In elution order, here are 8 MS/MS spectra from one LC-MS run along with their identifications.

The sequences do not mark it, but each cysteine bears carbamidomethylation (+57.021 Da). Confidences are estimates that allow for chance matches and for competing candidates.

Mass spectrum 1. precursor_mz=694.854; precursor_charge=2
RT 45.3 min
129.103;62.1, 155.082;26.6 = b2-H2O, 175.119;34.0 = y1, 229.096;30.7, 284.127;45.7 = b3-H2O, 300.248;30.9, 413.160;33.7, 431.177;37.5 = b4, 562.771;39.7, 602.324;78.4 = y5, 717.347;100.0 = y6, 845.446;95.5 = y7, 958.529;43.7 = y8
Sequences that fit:
#1 ATEEIKDLENAR 90%
Elemental formula: C57H97N17O23
Share of listed intensity explained: 70%
Observed mass: 1387.693 Da

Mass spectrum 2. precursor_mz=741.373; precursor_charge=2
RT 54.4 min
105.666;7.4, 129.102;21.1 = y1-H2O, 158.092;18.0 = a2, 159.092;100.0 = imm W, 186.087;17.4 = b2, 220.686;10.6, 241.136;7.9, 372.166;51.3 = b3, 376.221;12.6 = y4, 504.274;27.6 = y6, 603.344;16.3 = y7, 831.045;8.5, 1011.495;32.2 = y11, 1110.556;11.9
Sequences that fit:
#1 NAWVGTSYVGATGAK 90%
Elemental formula: C66H100N18O21
Share of listed intensity explained: 86%
Observed mass: 1480.731 Da

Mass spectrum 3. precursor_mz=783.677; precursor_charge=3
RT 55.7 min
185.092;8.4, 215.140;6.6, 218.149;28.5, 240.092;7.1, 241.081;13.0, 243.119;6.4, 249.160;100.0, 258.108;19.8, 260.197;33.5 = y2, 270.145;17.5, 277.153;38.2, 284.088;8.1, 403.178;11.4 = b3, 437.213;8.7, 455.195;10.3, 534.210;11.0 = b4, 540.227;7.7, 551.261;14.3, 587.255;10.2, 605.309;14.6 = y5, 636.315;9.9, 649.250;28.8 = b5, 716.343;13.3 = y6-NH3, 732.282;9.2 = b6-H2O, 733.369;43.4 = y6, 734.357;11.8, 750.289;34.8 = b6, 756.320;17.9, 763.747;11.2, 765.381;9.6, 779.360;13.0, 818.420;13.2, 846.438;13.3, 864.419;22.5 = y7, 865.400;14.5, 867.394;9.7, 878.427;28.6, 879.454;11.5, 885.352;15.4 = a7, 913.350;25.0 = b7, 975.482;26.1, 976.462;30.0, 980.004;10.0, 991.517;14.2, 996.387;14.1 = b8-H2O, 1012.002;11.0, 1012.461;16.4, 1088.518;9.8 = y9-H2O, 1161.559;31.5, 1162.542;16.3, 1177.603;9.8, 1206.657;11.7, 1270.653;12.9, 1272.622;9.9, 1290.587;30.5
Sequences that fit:
#1 RMDMDTYTTGANQMQTEDLK 90%
Elemental formula: C94H153N27O37S3
Share of listed intensity explained: 29%
Observed mass: 2348.009 Da

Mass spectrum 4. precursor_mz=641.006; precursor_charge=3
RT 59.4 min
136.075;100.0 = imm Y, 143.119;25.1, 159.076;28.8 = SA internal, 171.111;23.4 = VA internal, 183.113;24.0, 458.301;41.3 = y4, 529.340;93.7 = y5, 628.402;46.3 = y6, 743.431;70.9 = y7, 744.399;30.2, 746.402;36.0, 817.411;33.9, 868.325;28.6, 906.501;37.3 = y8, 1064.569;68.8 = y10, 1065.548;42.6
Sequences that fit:
#1 KDEENKLSAYDVAIVAR 90%
Elemental formula: C83H137N23O29
Share of listed intensity explained: 70%
Observed mass: 1919.996 Da

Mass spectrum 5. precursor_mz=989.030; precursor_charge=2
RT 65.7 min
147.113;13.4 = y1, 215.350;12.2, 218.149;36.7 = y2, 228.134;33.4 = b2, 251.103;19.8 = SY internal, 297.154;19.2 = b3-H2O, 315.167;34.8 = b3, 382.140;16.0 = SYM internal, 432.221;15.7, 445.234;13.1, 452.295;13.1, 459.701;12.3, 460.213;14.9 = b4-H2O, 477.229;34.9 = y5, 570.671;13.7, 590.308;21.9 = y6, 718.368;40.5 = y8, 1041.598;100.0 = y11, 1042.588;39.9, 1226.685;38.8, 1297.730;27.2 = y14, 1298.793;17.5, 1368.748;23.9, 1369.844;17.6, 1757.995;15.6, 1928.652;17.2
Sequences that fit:
#1 VQSYMAAGKPIIGAISGDAK 90%
Elemental formula: C87H145N23O27S
Share of listed intensity explained: 62%
Observed mass: 1976.045 Da

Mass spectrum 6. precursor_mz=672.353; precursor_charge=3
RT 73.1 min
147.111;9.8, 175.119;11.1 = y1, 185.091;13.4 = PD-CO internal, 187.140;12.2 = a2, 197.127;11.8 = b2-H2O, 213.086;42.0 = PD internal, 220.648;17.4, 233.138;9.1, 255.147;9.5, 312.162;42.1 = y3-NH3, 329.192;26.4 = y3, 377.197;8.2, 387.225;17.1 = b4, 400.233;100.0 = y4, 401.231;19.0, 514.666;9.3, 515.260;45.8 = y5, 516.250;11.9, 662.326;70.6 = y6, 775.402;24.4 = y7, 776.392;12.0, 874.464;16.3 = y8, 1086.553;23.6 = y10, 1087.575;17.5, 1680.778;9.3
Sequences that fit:
#1 ITTAIEAGTAPDVLFDAPGR 90%
Elemental formula: C89H143N23O30
Share of listed intensity explained: 77%
Observed mass: 2014.037 Da

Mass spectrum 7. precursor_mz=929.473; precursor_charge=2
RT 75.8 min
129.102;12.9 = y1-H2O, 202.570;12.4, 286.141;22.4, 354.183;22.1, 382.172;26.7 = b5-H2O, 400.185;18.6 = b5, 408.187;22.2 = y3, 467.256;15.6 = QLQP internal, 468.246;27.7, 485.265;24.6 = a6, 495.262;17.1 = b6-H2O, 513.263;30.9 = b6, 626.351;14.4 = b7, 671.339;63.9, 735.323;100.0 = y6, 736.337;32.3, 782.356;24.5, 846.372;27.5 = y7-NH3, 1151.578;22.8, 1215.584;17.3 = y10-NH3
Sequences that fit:
#1 GGLGDLIQQLQPTEM[Oxidation]NK 90%
Elemental formula: C78H132N22O28S
Share of listed intensity explained: 59%
Observed mass: 1856.931 Da

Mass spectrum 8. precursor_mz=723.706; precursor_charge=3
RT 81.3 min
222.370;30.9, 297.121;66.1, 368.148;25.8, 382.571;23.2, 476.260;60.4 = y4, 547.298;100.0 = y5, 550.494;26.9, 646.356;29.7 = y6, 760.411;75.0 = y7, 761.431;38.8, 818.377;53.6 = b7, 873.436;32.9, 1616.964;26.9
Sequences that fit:
#1 AM[Oxidation]NKDEILTTYLNVAPFGR 90%
Elemental formula: C96H153N25O30S
Share of listed intensity explained: 54%
Observed mass: 2168.096 Da

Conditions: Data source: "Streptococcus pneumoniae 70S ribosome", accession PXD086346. The sample under study is from Streptococcus pneumoniae TIGR4. Digestion: trypsin. The spectra were recorded on Q Exactive HF.